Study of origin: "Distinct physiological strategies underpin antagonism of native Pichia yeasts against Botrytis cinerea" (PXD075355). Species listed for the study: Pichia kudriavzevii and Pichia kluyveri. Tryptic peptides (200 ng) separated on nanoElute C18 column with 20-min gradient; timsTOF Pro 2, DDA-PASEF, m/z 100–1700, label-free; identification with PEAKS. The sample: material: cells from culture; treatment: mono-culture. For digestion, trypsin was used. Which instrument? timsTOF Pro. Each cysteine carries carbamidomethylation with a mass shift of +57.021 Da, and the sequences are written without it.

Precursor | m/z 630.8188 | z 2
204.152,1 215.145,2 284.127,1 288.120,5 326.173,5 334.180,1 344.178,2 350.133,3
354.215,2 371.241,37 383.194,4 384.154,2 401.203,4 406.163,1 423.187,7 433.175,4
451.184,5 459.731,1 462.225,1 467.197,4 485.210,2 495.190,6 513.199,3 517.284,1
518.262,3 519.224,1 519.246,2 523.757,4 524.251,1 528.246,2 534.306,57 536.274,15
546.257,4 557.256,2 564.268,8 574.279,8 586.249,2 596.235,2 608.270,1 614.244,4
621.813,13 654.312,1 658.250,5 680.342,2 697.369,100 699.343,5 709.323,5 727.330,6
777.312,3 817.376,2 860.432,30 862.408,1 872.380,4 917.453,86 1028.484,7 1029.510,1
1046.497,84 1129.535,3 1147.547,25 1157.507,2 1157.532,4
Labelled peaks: 371.24: y3+, 534.31: y4+, 697.37: y5+, 860.43: y6+, 917.45: y7+, 1046.50: y8+, 523.76: y8++, 1147.55: y9+, 574.28: y9++, 344.18: b3+, 401.20: b4+, 564.27: b5+, 727.33: b6+, 354.22: y3-NH3+, 517.28: y4-NH3+, 680.34: y5-NH3+, 1028.48: y8-H2O+, 1129.54: y9-H2O+, 326.17: b3-H2O+, 383.19: b4-H2O+, 546.26: b5-H2O+, 709.32: b6-H2O+, 872.38: b7-H2O+, 536.27: a5+, 621.81: parent-H2O++, 288.12: int(TEG), 350.13: int(EGY), 384.15: int(GYY), 451.18: int(TEGY), 513.20: int(EGYY)
Best candidate: LTEGYYYPVR
Estimated probability: 99%
Mods: none
Formula: C60H85N13O17
Monoisotopic mass: 1259.6186 Da
Mass error: +3.5 ppm
Intensity explained: 88%
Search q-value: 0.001
Measured neutral mass: 1259.623 Da
Order not fixed by the main ion series: P8-R10